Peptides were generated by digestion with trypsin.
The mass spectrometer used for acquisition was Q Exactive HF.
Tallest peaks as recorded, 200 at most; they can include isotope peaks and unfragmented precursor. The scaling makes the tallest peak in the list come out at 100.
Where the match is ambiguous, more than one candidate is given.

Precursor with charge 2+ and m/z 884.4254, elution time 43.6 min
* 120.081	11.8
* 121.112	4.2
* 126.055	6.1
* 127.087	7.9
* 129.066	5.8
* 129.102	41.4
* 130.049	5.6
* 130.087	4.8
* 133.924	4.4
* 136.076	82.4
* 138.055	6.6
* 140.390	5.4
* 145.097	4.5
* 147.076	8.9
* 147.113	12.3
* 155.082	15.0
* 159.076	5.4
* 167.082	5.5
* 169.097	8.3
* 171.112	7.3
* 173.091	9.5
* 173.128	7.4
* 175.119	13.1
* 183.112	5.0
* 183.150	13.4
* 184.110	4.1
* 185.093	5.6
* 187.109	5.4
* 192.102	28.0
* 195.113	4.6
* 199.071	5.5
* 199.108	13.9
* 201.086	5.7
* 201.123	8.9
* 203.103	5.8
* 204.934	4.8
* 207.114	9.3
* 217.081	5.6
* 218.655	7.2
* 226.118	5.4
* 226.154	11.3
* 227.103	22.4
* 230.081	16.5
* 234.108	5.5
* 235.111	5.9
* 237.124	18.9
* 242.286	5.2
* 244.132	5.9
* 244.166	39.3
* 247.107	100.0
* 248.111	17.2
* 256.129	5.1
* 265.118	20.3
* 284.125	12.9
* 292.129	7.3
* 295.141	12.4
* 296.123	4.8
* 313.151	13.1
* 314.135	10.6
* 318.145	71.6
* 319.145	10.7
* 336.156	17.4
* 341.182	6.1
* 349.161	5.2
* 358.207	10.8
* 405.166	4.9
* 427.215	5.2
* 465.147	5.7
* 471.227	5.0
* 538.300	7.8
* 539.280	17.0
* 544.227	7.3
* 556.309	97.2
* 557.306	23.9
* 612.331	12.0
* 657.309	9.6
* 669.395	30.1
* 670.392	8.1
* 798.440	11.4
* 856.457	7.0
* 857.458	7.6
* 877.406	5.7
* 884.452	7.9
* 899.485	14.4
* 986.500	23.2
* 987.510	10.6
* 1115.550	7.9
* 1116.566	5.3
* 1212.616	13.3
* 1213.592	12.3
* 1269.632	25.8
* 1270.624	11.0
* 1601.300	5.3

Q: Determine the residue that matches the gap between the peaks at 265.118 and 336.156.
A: The peaks are 71.038 apart, matching alanine (A) with residue mass 71.037.

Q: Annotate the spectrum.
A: int. GP-CO 127.09 | y1-H2O 129.10 | y1-NH3 130.09 | Y immonium 136.08 | int. TA-CO 145.10 | y1 147.11 | int. GP 155.08 | int. PT-CO 171.11 | int. TA 173.09 | int. ES-H2O 199.07 | int. PT 199.11 | int. ES 217.08 | y2-H2O 226.15 | int. PE 227.10 | a2 237.12 | y2 244.17 | b2-H2O 247.11 | b2-H2O iso1 248.11 | b2 265.12 | int. GPE 284.13 | int. AYG 292.13 | int. PTN-H2O 295.14 | int. PES-H2O 296.12 | int. PTN 313.15 | int. PES 314.14 | b3-H2O 318.15 | b3-H2O iso1 319.15 | b3 336.16 | y3-NH3 341.18 | y3 358.21 | y5-H2O 538.30 | y5-NH3 539.28 | int. PESTE 544.23 | y5 556.31 | int. PESTEL 657.31 | y6 669.40 | y6 iso1 670.39 | y7 798.44 | y8 899.49 | y10 1115.55 | y11 1212.62 | y12 1269.63

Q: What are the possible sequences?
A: YTAYGPESTELPTNPK - 0.99

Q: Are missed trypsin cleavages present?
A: No, none.